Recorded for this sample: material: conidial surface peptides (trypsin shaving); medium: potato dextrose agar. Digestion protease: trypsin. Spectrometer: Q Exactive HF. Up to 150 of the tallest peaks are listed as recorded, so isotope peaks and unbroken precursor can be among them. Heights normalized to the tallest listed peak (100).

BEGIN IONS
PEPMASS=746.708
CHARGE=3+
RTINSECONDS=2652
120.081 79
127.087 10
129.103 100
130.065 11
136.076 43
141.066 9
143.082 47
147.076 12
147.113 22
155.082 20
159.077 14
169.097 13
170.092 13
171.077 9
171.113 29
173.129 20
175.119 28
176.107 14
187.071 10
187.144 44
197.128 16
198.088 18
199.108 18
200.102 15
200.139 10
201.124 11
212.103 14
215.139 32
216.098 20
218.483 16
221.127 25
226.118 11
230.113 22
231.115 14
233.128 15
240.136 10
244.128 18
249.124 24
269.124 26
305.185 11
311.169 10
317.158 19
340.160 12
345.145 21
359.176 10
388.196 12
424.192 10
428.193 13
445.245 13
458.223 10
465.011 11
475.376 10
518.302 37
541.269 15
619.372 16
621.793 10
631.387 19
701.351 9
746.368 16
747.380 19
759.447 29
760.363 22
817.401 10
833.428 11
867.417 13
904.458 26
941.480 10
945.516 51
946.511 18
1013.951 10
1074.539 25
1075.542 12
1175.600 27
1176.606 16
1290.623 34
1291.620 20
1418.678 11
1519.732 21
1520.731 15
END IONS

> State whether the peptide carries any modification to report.
None.

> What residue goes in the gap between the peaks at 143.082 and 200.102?
Peak-to-peak difference 57.020; matches glycine (G), residue mass 57.021.

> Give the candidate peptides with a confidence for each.
AAGGTFTLTQDTEGEQLGRGTK (confidence 0.99)

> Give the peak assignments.
120.081: F immonium; 129.103: y_1-H2O; 143.082: b_2; 147.113: y_1; 198.088: internal-GGT-H2O; 200.102: b_3; 216.098: internal-GGT; 305.185: y_3; 340.160: b_5-H2O; 458.223: internal-LTQD; 518.302: y_5; 631.387: y_6; 701.351: b_8-H2O; 759.447: y_7; 760.363: y_14²⁺; 945.516: y_9; 946.511: y_9+i; 1074.539: y_10; 1075.542: y_10+i; 1175.600: y_11; 1176.606: y_11+i; 1290.623: y_12; 1291.620: y_12+i; 1418.678: y_13; 1519.732: y_14; 1520.731: y_14+i

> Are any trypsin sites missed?
1 missed: after R19.

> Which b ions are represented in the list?
b2 and b3.